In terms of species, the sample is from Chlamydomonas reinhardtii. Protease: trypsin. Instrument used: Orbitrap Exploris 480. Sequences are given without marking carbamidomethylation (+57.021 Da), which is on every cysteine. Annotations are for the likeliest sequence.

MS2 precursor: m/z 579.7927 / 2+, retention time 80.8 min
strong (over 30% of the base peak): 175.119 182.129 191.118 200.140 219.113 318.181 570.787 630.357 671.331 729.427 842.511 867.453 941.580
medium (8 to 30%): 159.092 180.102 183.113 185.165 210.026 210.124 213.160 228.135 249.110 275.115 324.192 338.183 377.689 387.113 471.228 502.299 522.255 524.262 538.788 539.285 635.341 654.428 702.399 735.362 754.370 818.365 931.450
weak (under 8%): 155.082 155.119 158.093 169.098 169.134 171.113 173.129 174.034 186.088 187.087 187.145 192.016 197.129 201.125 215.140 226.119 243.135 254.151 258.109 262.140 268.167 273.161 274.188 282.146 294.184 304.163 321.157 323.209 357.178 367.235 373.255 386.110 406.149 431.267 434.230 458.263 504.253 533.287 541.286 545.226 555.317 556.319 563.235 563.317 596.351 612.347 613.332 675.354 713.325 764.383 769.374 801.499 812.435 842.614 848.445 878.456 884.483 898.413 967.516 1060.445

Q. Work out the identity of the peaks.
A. 175.119 -> y1 +R, 338.183 -> y2 +Y, 524.262 -> y3 +W, 671.331 -> y4 +F, 818.365 -> y5 +M(+15.99), 931.450 -> y6 +L, 228.135 -> b2 +QV, 158.093 -> y1-NH3, 321.157 -> y2-NH3, 754.370 -> y5-CH4SO, 867.453 -> y6-CH4SO, 210.124 -> b2-H2O, 323.209 -> b3-H2O, 324.192 -> b3-NH3, 471.228 -> b4-NH3, 200.140 -> a2, 570.787 -> precursor-H2O 2+, 159.092 -> immonium W

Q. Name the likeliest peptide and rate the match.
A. QVLM(+15.99)FWYR
P(correct): 0.99
Probable co-eluting peptide: AFVLVQEVVR, 2+, precursor 580.35. Ions: 219.113 -> b2, 274.188 -> y2, 318.181 -> b3, 373.255 -> y3, 431.267 -> b4, 502.299 -> y4, 630.357 -> y5, 729.427 -> y6, 842.511 -> y7, 941.580 -> y8